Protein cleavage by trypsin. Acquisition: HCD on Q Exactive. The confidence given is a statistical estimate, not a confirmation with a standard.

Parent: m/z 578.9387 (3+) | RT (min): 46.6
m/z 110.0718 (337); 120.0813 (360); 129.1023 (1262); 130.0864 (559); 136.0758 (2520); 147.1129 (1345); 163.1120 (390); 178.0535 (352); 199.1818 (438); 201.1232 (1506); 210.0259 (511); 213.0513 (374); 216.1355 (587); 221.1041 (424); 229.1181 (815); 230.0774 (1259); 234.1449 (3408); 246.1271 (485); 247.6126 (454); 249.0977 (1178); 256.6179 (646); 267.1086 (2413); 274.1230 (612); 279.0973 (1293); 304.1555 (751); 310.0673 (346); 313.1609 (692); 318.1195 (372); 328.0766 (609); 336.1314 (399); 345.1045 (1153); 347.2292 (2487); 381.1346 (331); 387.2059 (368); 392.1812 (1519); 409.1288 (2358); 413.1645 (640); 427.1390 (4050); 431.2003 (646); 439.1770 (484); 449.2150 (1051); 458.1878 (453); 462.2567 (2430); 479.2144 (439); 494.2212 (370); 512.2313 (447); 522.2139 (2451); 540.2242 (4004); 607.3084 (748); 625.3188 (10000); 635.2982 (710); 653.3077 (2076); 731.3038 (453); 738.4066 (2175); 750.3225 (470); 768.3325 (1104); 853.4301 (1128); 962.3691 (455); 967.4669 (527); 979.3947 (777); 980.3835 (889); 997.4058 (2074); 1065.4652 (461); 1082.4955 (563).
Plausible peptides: {"EHC[Carbamidomethyl]LIDNDIYDLSK": "99%"}
Mods: carbamidomethylation on C3
Elemental formula: C74H115N19O27S
Calculated mass: 1733.7931 Da
Mass error: +0.7 ppm
Intensity explained: 87%
Bonds covered: 12 of 13
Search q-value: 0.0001
Fragment ions:
m/z 110.0718 (337) (imm(H)); 120.0813 (360) (unassigned); 129.1023 (1262) (y1-H2O); 130.0864 (559) (y1-NH3); 136.0758 (2520) (imm(Y)); 147.1129 (1345) (y1); 163.1120 (390) (unassigned); 178.0535 (352) (unassigned); 199.1818 (438) (unassigned); 201.1232 (1506) (int LS); 210.0259 (511) (unassigned); 213.0513 (374) (unassigned); 216.1355 (587) (y2-H2O); 221.1041 (424) (unassigned); 229.1181 (815) (int ID); 230.0774 (1259) (int DN); 234.1449 (3408) (y2); 246.1271 (485) (int C[Carbamidomethyl]L-CO); 247.6126 (454) (unassigned); 249.0977 (1178) (b2-H2O); 256.6179 (646) (unassigned); 267.1086 (2413) (b2); 274.1230 (612) (int C[Carbamidomethyl]L); 279.0973 (1293) (int YD); 304.1555 (751) (y5-H2O++); 310.0673 (346) (unassigned); 313.1609 (692) (y5++); 318.1195 (372) (unassigned); 328.0766 (609) (unassigned); 336.1314 (399) (unassigned); 345.1045 (1153) (int DND); 347.2292 (2487) (y3); 381.1346 (331) (unassigned); 387.2059 (368) (int C[Carbamidomethyl]LI); 392.1812 (1519) (int DIY); 409.1288 (2358) (b3-H2O); 413.1645 (640) (unassigned); 427.1390 (4050) (b3); 431.2003 (646) (unassigned); 439.1770 (484) (unassigned); 449.2150 (1051) (unassigned); 458.1878 (453) (int IDND); 462.2567 (2430) (y4); 479.2144 (439) (int YDLS); 494.2212 (370) (unassigned); 512.2313 (447) (a4); 522.2139 (2451) (b4-H2O); 540.2242 (4004) (b4); 607.3084 (748) (y5-H2O); 625.3188 (10000) (y5); 635.2982 (710) (b5-H2O); 653.3077 (2076) (b5); 731.3038 (453) (unassigned); 738.4066 (2175) (y6); 750.3225 (470) (b6-H2O); 768.3325 (1104) (b6); 853.4301 (1128) (y7); 962.3691 (455) (unassigned); 967.4669 (527) (y8); 979.3947 (777) (b8-H2O); 980.3835 (889) (b8-NH3); 997.4058 (2074) (b8); 1065.4652 (461) (y9-NH3); 1082.4955 (563) (y9).